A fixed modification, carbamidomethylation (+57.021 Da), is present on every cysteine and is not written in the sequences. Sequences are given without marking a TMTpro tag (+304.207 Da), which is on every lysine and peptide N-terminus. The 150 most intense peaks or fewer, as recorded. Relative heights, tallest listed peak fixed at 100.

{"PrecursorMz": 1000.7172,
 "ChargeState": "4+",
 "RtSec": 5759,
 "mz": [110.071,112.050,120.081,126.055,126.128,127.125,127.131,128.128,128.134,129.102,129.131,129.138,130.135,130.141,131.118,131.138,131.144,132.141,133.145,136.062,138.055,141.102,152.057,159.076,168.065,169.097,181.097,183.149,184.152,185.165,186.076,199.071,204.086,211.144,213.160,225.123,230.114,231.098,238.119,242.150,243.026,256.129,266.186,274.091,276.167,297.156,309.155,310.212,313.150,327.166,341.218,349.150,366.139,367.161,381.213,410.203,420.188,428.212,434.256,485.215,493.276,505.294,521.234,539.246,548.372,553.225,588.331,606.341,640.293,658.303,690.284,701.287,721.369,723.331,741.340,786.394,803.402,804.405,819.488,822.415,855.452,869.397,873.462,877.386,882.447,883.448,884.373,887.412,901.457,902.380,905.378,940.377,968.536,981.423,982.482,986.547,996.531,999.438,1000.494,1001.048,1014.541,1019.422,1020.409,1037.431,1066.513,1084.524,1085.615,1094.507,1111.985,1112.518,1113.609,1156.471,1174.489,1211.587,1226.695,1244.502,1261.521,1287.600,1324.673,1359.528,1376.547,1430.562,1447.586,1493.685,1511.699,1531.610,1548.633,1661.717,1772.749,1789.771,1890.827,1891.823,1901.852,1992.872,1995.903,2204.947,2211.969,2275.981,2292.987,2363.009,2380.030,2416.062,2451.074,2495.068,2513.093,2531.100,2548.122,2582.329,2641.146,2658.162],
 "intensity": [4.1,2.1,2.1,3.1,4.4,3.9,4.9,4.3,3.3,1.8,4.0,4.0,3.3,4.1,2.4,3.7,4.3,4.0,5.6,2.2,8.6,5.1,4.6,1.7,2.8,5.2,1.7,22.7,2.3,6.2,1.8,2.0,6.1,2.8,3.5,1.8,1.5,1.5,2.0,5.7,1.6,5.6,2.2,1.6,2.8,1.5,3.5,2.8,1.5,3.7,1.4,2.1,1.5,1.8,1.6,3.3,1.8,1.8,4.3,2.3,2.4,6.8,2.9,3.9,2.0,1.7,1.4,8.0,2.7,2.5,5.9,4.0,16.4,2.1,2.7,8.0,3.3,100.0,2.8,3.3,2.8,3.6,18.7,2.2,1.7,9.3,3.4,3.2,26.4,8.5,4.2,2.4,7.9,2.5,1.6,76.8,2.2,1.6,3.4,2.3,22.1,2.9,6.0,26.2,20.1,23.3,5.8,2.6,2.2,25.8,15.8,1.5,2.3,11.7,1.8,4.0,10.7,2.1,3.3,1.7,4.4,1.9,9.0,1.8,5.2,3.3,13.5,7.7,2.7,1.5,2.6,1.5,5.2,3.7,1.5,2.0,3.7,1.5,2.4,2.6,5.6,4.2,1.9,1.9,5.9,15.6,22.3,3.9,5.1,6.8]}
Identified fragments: 804.41 -> b5-H3PO4 | 901.46 -> b6-H3PO4 | 1037.43 -> y9 | 1112.52 -> b7 | 1084.52 -> a7 | 183.15 -> int(PI-CO) | 2548.12 -> y24 | 1014.54 -> b7-H3PO4 | 721.37 -> b4 | 1113.61 -> b8-H3PO4 | 2531.10 -> y24-NH3 | 1548.63 -> y14 | 1211.59 -> b8 | 1261.52 -> y11 | 1447.59 -> y13 | 902.38 -> b5 | 606.34 -> b3 | 1661.72 -> y15 | 2658.16 -> y25-H2O | 505.29 -> b2 | 185.17 -> int(IV-CO) | 1020.41 -> y9-NH3 | 690.28 -> y6 | 242.15 -> int(IQ) | 133.15 -> reporter | 256.13 -> int(PAS) | 2380.03 -> y22 | 169.10 -> int(PA) | 141.10 -> int(PA-CO) | 127.13 -> reporter | 126.13 -> reporter | 1376.55 -> y12 | 128.13 -> reporter | 131.14 -> reporter | 434.26 -> b1 | 110.07 -> imm H | 130.14 -> reporter | 129.14 -> reporter | 132.14 -> reporter | 701.29 -> int(PSYHTD) | 129.13 -> reporter | 1244.50 -> y11-NH3 | 127.13 -> reporter | 327.17 -> int(PASA) | 131.14 -> reporter | 213.16 -> int(IV) | 884.37 -> b5-H2O | 128.13 -> reporter | 130.14 -> reporter | 1324.67 -> b9 | 1531.61 -> y14-NH3 | 1019.42 -> y9-H2O | 310.21 -> int(PIV) | 211.14 -> int(PI) | 1772.75 -> y16-NH3 | 1890.83 -> y17 | 1094.51 -> b7-H2O | 2363.01 -> y22-NH3 | 981.42 -> b6-H2O | 2292.99 -> y21 | 940.38 -> y8 | 184.15 -> int(PI-CO) iso1 | 1174.49 -> y10 | 485.22 -> int(HPSY) | 120.08 -> imm F | 2204.95 -> y20-NH3 | 238.12 -> int(PAS-H2O) | 1430.56 -> y13-NH3 | 2451.07 -> y23 | 1226.70 -> b9-H3PO4 | 428.21 -> int(PASAT) | 1359.53 -> y12-NH3 | 553.23 -> y5 | 159.08 -> int(AS) | 231.10 -> int(TE) | 297.16 -> int(QPA) | 1891.82 -> y17 iso1 | 230.11 -> int(TQ) | 1156.47 -> y10-H2O | 2275.98 -> y21-NH3 | 1789.77 -> y16 | 588.33 -> b3-H2O | 341.22 -> int(VIQ)
Possible peptides:
#1 EATDT[Phospho]PIVIQPASATETTQLTADSHPSYHTDGFN (confidence 99%)
Molecular formula: C163[13C]7H261N42[15N]2O65P | Calculated mass: 3998.8384 Da | Mass error: +0.3 ppm | Cleavages seen: 24 of 33 | Protein match: DnaJ homolog subfamily C member 5 (Dnajc5, P60905) | Protein positions: 165-198 | Species: Rattus norvegicus | Observed mass: 3998.840 Da | Order taken from the database: P6-I7, A14-T17, S27-Y28, T30-N34

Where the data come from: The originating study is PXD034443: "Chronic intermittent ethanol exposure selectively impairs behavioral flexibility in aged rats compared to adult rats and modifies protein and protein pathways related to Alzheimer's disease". The biological source of the sample is Rattus norvegicus. Sample details: material: hippocampus; time: young adult (8 weeks old at start); extract: phosphopeptide enrichment; tmt mix: ethanol gavage and water gavage rats; fraction: 10. The protease used was trypsin. Instrument | Q Exactive HF.